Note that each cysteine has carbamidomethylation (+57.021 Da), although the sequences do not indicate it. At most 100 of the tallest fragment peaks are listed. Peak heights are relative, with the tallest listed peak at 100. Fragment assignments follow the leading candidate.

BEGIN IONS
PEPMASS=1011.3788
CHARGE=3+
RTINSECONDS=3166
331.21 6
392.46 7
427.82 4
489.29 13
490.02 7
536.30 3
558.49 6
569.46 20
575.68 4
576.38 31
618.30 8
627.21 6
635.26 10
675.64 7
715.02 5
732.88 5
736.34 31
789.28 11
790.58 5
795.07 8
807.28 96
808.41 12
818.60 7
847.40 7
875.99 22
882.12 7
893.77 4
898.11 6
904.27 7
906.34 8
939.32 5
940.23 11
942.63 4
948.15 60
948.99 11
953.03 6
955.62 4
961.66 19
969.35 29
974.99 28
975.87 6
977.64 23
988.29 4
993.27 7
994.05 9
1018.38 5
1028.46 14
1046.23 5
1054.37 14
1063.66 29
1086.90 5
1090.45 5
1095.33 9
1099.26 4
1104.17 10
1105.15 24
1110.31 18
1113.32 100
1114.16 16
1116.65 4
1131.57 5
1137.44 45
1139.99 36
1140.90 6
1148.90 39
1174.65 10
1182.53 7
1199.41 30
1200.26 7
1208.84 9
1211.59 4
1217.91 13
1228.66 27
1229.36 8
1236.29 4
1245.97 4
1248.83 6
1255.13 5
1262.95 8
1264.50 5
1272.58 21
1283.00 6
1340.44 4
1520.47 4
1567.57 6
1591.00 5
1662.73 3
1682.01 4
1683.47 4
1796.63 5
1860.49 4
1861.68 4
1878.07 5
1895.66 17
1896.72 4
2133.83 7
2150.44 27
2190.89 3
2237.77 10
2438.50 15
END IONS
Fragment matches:
489.29: y4
536.30: b4
569.46: y10++
576.38: y5
635.26: b5
736.34: y6
789.28: y7-H2O
790.58: y14++
795.07: b6
807.28: y7
808.41: y7 isotope
847.40: y16++
875.99: y17++
882.12: b7
904.27: y18++
906.34: y8
939.32: b8
948.15: b19++
953.03: y19-H2O++
961.66: y19++
977.64: y9
1028.46: b20++
1063.66: b21++
1110.31: b10
1113.32: b22++
1137.44: y10
1139.99: b23-H2O++
1148.90: b23++
1199.41: y24++
1248.83: y25++
1272.58: b25++
1340.44: b27-H2O++
1567.57: b16
1796.63: b18
1895.66: b19
1896.72: b19 isotope
2133.83: y22-NH3
2237.77: y23
Potential peptides:
* QCSCVCSGGNN(+0.98)GGGGNN(+0.98)NVCAVACSPGCR, 0.40
* QCSCVCSGGNN(+0.98)GGGGN(+0.98)NNVCAVACSPGCR, 0.30
* QCSCVCSGGNN(+0.98)GGGGNNN(+0.98)VCAVACSPGCR, 0.20
Positional isomers that this scan does not fully resolve.
Protein: Spider silk-constituting element SpiCE-NMa2A1 (SpiCE-NMa2A1, A0A8X6UPN3)
Position in protein: 86-114
Taxon: Nephila pilipes

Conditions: The specimen is from Nephila pilipes. Recorded for this sample: material: dragline silk. Enzyme: trypsin. Which instrument? LTQ Orbitrap. The fragment scans are low resolution (about ±0.5 m/z).